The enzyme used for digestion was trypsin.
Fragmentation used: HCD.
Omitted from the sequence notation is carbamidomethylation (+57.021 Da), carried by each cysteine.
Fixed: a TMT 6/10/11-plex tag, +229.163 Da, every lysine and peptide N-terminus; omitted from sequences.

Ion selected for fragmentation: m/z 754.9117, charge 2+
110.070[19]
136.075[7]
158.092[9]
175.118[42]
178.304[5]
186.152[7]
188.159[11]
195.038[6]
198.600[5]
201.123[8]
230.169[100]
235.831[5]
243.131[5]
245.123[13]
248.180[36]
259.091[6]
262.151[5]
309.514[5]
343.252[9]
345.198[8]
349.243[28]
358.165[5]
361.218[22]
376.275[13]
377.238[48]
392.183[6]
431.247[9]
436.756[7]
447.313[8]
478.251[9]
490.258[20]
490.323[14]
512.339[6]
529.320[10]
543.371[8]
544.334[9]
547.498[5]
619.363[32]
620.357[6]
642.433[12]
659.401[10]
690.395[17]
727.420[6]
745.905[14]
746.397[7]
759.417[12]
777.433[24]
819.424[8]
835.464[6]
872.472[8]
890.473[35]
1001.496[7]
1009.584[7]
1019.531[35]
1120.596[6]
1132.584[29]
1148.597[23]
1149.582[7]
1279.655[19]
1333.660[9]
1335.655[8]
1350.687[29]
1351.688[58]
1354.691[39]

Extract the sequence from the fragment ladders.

Precursor: m/z 754.9117; charge: 2+; neutral mass: 1507.809 Da.

y series, C-terminal end first, starting from the mass of water plus a proton (19.018):
y1 175.118: +156.100 = R
y2 262.151: +87.033 = S
y3 361.218: +99.067 = V
y4 490.258: +129.040 = E
y ion 819.424: +329.166 = a gap (residues unknown)
y ion 890.473: +71.049 = A
y ion 1132.584: +242.111 = possibly E + L/I, or N + Q
From the final y ion to the full peptide (MH+): 376.23 = F with the terminal +229.16

The b series is read from the N-terminus and starts from a proton (1.007):
b1 377.238: +376.231 = F with the terminal +229.16
b2 490.323: +113.085 = L/I
b3 619.363: +129.040 = E
b4 690.395: +71.032 = A
b5 777.433: +87.038 = S
b ion 1148.597: +371.164 = a gap (residues unknown)
Gap from the last b ion to MH+ - H2O: 342.21 = a gap (residues unknown)

Given the precursor mass, the b ion at 777.433 and the y ion at 490.258 break bonds that are 242.13 apart: possibly E + L/I

Putting the steps together: FLEAS[242.13 Da]EVSR. This is not a full sequence. Any L could be I.

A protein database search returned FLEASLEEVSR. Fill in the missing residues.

LE weighs 242.127, for the gap of 242.13.
Peptide mass: 1507.809 Da (calculated).

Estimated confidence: 0.99
Peaks accounted for: y1-NH3 at 158.092, y1 at 175.118, SL internal at 201.123, cleaved tag at 230.169, y2-NH3 at 245.123, EE internal at 259.091, y2 at 262.151, a1 at 349.243, y3 at 361.218, b1 at 377.238, y4 at 490.258, b2 at 490.323, b3 at 619.363, b4 at 690.395, prec-H2O++ at 745.905, prec-NH3++ at 746.397, b5-H2O at 759.417, b5 at 777.433, y7 at 819.424, y8 at 890.473, y9-H2O at 1001.496, y10 at 1132.584, b8 at 1148.597